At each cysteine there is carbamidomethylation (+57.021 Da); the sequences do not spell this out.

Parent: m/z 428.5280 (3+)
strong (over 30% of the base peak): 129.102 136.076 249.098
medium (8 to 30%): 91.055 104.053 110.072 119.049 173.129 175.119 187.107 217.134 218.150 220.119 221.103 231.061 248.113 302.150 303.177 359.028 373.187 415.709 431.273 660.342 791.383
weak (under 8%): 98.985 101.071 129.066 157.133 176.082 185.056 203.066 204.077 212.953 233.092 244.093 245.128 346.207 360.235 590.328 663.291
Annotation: 431.273 = y3 +QRK | 660.342 = y5 +ND | 791.383 = y6 +M | 129.102 = y1-H2O | 101.071 = Imm-Q | 104.053 = Imm-M | 136.076 = Imm-Y
Candidates:
#1 YDDVMNDQRK - 90%
Modified residues: none; Monoisotopic mass: 1282.5612 Da; Error: +0.8 ppm; Bond coverage: 3 of 9; Measured neutral mass: 1282.562 Da; Order taken from the database: Y1-V4, N6-D7, Q8-K10

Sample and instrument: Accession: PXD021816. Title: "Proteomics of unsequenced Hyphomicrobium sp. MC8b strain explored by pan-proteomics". Sample source (organism): Hyphomicrobium sp. MC8b. Cell pellets lysed in LDS buffer with bead beating; short SDS-PAGE, single gel band in-gel trypsin digestion; nanoLC C18 90-min gradient on Q Exactive HF, Top20 data-dependent HCD, label-free quantification. Experimental condition: strain: MC8b; material: cells; medium: mineral minimal medium; time: exponential phase; genome: PRJEB40967. Protein digestion was performed with trypsin. The mass spectrometer used for acquisition was Q Exactive HF.